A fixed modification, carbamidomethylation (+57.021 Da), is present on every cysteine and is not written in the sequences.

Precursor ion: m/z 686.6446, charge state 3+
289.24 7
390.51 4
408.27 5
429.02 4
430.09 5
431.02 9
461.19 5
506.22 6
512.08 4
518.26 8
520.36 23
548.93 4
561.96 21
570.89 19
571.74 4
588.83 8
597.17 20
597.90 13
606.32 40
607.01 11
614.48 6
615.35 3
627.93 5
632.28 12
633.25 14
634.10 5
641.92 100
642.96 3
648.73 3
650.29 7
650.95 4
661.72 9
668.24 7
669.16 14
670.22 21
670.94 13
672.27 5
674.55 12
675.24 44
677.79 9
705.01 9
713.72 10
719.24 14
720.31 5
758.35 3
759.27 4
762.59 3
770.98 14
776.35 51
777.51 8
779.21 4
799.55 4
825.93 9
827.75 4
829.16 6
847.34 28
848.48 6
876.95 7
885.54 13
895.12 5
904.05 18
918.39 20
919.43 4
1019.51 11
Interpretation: NHRPNCPYTAAGSNGGDGGR
Chance of being right: 0.99
Not ruled out: -
Modified residues: only the fixed ones | Chemical formula: C81H124N32O30S | Mass error: +11.5 ppm | Explained intensity: 61% | Protein: Xylanase inhibitor C-terminal domain-containing protein (OsJ_04691, A3A1B7) | Order taken from the database: N1-H2, P4-Y8, G16-D17, G18-R20
Annotated peaks: 289.24 = y3; 461.19 = y5; 518.26 = y6; 632.28 = y7; 719.24 = y8; 776.35 = y9; 847.34 = y10; 918.39 = y11; 1019.51 = y12; 825.93 = y17^2+; 904.05 = y18^2+; 408.27 = b3; 520.36 = b8^2+; 570.89 = b9^2+; 606.32 = b10^2+; 641.92 = b11^2+; 670.22 = b12^2+; 713.72 = b13^2+; 770.98 = b14^2+; 799.55 = b15^2+; 885.54 = b17^2+; 758.35 = y9-18; 759.27 = y9-17; 705.01 = b13-18^2+; 633.25 = b11-17^2+ or b11-18^2+; 848.48 = y10 iso1; 919.43 = y11 iso1

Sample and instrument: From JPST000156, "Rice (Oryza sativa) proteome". Sample source (organism): Oryza sativa. Digestion protease: trypsin. Spectra from LTQ Orbitrap. Low-resolution MS/MS; allow 0.5 m/z on fragment masses.